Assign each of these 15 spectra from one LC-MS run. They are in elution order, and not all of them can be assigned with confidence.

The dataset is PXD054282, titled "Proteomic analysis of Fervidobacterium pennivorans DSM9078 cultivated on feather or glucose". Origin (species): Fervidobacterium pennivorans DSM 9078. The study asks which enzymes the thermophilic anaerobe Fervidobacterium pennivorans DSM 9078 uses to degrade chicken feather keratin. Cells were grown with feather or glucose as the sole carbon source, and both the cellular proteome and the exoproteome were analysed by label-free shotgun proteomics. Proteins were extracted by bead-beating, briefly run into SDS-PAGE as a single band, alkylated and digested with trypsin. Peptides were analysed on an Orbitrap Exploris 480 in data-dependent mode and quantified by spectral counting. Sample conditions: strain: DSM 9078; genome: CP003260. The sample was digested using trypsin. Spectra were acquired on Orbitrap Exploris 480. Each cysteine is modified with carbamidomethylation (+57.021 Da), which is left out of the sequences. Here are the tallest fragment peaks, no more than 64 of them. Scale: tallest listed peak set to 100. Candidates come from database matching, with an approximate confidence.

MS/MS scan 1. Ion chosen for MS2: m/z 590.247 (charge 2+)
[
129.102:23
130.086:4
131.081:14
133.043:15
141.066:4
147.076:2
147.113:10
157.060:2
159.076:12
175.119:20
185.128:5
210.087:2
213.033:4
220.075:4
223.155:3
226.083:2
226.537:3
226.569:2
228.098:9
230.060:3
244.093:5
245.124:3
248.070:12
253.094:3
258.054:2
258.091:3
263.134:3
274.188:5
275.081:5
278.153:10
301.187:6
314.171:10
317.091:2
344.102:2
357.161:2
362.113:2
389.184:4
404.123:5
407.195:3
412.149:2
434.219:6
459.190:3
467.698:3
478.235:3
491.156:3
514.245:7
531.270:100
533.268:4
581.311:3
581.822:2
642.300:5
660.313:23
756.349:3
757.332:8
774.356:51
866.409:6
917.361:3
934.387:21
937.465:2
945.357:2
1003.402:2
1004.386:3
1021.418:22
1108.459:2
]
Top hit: no reliable match

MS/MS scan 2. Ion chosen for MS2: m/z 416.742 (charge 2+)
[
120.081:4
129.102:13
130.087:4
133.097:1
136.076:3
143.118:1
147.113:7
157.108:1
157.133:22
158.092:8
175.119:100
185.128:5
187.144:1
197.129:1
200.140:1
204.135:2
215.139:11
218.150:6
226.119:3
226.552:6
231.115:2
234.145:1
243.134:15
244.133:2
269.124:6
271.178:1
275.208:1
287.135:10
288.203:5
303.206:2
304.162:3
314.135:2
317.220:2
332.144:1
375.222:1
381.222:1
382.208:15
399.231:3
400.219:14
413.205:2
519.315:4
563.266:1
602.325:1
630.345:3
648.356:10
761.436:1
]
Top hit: ALETTVAK
Conf.: high
Elemental formula: C36H65N9O13
Share of listed intensity explained: 27%
Bond coverage: 6 of 7
Protein match: DUF3352 domain-containing protein (Ferpe_0476, H9UAS2)
Protein's organism: Fervidobacterium pennivorans
Matched peaks: 129.102: y1-H2O, 130.087: y1-NH3, 147.113: y1, 157.133: a2, 185.128: b2, 200.140: y2-H2O, 218.150: y2, 314.135: ETT-H2O internal, 317.220: y3, 332.144: ETT internal, 381.222: y7++, 519.315: y5, 630.345: y6-H2O, 648.356: y6, 761.436: y7

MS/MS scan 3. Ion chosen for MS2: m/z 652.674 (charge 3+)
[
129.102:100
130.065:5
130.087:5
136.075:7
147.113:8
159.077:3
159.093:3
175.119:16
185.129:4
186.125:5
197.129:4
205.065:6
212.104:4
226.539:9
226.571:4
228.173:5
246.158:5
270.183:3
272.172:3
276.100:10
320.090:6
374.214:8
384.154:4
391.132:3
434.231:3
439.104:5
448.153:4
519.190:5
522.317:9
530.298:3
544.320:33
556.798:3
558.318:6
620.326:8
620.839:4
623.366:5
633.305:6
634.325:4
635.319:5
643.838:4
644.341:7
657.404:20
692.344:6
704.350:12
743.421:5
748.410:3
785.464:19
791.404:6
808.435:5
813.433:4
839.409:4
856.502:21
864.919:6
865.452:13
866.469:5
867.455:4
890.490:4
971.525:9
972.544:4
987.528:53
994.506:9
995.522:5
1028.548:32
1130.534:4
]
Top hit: VKLLEDKYQTNENYAK
Conf.: low
Matched peaks: 129.102: y1-H2O, 130.087: y1-NH3, 136.075: imm(Y), 147.113: y1, 228.173: b2, 864.919: y14++, 972.544: b8-NH3, 1130.534: y9

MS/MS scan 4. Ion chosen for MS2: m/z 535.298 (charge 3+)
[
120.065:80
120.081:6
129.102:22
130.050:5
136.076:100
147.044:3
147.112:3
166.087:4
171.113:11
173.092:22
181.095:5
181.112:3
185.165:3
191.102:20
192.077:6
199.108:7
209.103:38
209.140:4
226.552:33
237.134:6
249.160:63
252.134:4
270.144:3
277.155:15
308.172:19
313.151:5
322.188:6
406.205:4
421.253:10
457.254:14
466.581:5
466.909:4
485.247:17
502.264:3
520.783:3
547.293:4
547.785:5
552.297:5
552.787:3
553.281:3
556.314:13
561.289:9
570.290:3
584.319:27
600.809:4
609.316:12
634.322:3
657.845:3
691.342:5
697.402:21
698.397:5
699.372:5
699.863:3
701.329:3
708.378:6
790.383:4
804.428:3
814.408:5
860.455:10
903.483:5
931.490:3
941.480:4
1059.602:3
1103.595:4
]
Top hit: not identified

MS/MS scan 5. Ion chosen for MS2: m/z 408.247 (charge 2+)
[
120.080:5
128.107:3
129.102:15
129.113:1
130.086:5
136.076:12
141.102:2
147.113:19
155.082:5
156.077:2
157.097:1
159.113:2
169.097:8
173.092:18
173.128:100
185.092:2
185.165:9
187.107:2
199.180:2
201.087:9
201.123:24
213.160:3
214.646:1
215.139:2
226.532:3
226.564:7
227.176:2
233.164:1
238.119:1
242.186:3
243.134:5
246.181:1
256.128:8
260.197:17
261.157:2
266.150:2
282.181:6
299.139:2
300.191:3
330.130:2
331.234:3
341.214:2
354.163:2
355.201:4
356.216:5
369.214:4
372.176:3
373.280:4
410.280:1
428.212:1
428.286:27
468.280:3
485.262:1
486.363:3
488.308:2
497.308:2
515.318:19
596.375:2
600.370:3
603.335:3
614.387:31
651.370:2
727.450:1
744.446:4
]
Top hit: EILEAIK
Conf.: very low
Close rivals: EILEALK, very low; ELIEAIK, very low
The sequence fits with Ile and with Leu.
Matched peaks under the best match: 129.102: y1-H2O, 130.086: y1-NH3, 147.113: y1, 215.139: a2, 242.186: y2-H2O, 243.134: b2, 260.197: y2, 331.234: y3, 356.216: b3, 485.262: b4, 651.370: b6-H2O

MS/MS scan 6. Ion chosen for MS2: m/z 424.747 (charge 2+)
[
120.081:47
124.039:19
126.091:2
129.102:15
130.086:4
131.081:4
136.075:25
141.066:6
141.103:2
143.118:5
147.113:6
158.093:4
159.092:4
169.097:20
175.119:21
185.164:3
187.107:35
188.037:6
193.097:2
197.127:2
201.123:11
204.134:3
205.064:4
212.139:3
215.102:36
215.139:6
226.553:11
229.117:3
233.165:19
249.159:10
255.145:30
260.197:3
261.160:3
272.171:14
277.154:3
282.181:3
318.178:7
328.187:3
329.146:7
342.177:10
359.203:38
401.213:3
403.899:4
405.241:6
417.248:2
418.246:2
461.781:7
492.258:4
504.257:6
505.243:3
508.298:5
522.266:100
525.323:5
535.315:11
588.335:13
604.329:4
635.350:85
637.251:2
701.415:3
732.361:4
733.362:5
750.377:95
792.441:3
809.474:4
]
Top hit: FIAEQLK
Conf.: very low
Matched peaks: 120.081: imm(F), 129.102: y1-H2O, 130.086: y1-NH3, 147.113: y1, 233.165: a2, 260.197: y2, 261.160: b2, 588.335: y5, 701.415: y6

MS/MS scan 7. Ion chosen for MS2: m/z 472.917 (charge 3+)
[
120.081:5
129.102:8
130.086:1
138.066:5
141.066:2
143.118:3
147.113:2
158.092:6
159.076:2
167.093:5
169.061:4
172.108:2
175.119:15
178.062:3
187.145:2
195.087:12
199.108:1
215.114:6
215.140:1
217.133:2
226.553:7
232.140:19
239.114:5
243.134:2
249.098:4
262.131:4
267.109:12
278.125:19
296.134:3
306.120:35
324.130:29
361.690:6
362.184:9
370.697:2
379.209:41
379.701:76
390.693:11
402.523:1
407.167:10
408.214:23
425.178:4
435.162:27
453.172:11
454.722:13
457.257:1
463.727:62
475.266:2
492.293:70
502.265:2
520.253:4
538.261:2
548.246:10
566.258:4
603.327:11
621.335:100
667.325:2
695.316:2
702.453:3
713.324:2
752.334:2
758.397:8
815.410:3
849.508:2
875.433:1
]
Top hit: no reliable match

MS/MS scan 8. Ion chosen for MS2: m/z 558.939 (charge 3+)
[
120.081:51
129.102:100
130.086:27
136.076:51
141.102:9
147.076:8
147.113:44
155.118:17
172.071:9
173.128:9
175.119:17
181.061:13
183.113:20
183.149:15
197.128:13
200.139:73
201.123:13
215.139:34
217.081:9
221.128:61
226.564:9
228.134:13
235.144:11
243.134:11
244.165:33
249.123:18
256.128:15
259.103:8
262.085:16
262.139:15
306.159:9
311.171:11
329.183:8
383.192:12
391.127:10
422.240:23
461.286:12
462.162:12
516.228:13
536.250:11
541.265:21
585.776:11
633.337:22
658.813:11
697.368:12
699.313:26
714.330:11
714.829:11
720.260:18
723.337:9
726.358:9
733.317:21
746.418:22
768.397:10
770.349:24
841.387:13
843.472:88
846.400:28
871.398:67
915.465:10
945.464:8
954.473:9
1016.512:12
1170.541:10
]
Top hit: EIVYSELDGCKYAK
Conf.: high
Elemental formula: C74H115N17O25S
Share of listed intensity explained: 30%
Bond coverage: 6 of 13
Protein match: UDP-N-acetylglucosamine 2-epimerase (non-hydrolyzing) (Ferpe_0737, H9UBG4)
Protein's organism: Fervidobacterium pennivorans
Matched peaks: 129.102: y1-H2O, 130.086: y1-NH3, 136.076: imm(Y), 147.113: y1, 200.139: y2-H2O, 201.123: y2-NH3, 215.139: a2, 243.134: b2, 585.776: y10++, 726.358: y6, 841.387: y7, 954.473: y8, 1170.541: y10

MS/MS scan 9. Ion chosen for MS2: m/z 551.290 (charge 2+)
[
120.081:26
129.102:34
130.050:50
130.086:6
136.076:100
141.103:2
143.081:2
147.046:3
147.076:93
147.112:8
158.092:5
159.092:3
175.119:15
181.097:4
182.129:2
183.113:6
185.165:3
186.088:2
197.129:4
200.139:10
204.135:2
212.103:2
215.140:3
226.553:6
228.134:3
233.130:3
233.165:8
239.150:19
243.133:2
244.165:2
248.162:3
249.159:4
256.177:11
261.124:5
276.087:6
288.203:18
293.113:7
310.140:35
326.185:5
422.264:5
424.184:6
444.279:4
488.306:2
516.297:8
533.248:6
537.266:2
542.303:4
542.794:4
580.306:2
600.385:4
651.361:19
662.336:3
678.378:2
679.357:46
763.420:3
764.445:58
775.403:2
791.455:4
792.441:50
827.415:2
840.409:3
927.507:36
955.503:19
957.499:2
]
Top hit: not identified

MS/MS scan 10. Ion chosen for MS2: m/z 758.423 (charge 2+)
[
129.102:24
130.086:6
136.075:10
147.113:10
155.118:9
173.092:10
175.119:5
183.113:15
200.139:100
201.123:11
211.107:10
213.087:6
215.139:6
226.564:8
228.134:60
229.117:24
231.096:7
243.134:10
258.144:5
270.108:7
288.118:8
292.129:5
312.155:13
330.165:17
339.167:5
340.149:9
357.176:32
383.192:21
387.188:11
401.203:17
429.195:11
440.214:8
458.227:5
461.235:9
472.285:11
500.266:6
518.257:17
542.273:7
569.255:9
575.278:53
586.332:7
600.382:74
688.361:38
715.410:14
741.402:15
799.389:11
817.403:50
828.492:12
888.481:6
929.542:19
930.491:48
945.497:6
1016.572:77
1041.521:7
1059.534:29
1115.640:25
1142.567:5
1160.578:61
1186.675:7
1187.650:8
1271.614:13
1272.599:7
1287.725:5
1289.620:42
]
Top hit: not identified
A peptide near this m/z would explain some peaks: NLETEIELGGGQEK (2+), giving 147.113: y1, 228.134: b2, 357.176: b3, 458.227: b4, 461.235: y4, 518.257: y5, 575.278: y6, 688.361: y7, 817.403: y8, 930.491: y9, 1059.534: y10, 1160.578: y11, 1289.620: y12

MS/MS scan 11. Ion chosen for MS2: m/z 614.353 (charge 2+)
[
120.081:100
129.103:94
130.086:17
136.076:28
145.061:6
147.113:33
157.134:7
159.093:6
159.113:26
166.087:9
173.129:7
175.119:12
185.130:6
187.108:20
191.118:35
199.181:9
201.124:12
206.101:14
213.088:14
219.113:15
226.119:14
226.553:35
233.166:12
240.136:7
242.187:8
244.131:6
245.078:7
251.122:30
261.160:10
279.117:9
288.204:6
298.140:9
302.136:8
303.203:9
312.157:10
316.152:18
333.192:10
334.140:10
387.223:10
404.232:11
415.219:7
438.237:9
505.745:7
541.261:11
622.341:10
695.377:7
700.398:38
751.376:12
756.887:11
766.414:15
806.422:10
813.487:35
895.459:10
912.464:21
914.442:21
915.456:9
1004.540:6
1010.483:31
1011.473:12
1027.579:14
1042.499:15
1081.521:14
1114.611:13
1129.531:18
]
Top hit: ISDVISPVELR
Conf.: high
Elemental formula: C54H94N14O18
Share of listed intensity explained: 17%
Bond coverage: 7 of 10
Protein match: Amidohydrolase (Ferpe_0319, H9UAB7)
Protein's organism: Fervidobacterium pennivorans
Matched peaks: 173.129: a2, 175.119: y1, 201.124: b2, 288.204: y2, 298.140: b3-H2O, 316.152: b3, 387.223: a4, 415.219: b4, 700.398: y6, 813.487: y7, 1027.579: y9, 1114.611: y10
Probable co-eluting peptide: VSGAYEFAAWK (2+), giving 147.113: y1, 187.108: b2, 244.131: b3, 333.192: y2, 404.232: y3, 751.376: y6, 914.442: y7, 1042.499: y9, 1129.531: y10

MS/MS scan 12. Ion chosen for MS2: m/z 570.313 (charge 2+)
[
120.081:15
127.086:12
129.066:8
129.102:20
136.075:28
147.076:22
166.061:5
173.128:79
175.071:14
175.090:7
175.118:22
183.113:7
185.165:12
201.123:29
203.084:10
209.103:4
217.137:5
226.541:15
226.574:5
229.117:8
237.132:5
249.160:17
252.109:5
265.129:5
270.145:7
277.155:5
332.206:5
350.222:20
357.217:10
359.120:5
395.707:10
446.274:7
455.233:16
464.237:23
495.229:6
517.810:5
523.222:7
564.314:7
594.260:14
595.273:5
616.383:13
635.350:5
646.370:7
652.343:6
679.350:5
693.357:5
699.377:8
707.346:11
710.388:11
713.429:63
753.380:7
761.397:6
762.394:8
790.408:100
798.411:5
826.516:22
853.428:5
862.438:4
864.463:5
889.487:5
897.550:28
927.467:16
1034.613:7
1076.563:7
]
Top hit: none found
A peptide near this m/z would explain some peaks: SSIGDVNHALPGLSLAR (3+), giving 175.071: b2, 175.118: y1, 446.274: y4, 713.429: y7, 826.516: y8, 897.550: y9, 1034.613: y10

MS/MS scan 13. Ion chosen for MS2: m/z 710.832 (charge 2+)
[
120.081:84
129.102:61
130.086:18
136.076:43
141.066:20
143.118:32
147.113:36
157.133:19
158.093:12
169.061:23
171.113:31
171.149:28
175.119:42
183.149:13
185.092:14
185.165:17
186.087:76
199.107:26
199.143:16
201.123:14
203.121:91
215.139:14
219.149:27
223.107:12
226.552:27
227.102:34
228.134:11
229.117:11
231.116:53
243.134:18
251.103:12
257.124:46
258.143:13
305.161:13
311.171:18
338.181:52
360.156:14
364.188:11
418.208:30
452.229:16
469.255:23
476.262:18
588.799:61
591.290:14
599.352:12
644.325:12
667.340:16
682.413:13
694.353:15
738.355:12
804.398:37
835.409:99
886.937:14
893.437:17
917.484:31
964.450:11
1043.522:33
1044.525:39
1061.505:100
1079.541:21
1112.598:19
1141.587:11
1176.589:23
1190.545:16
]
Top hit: no reliable match

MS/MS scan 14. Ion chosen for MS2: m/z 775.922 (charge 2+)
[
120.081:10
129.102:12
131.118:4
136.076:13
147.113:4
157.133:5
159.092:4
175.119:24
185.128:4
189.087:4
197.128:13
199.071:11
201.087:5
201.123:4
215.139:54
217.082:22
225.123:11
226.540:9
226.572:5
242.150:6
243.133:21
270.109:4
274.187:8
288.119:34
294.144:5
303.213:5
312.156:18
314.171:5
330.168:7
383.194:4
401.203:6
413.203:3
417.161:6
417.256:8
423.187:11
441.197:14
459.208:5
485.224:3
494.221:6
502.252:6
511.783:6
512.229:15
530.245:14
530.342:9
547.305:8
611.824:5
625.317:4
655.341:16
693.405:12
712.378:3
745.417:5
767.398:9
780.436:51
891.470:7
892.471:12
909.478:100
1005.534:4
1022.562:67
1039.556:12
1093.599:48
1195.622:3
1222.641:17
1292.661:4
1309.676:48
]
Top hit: unassigned

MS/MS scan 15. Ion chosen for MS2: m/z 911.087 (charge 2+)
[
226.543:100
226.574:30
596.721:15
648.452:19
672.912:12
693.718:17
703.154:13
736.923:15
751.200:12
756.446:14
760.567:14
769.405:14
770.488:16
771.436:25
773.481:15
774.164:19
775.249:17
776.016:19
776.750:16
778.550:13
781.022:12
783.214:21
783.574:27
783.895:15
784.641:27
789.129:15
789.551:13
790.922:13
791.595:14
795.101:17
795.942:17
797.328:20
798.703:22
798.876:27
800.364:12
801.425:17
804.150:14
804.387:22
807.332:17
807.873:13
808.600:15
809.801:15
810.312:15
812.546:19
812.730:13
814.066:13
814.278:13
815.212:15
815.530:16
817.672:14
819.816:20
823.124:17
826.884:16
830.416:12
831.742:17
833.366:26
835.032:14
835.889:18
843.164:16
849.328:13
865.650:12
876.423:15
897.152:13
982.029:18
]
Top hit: unidentified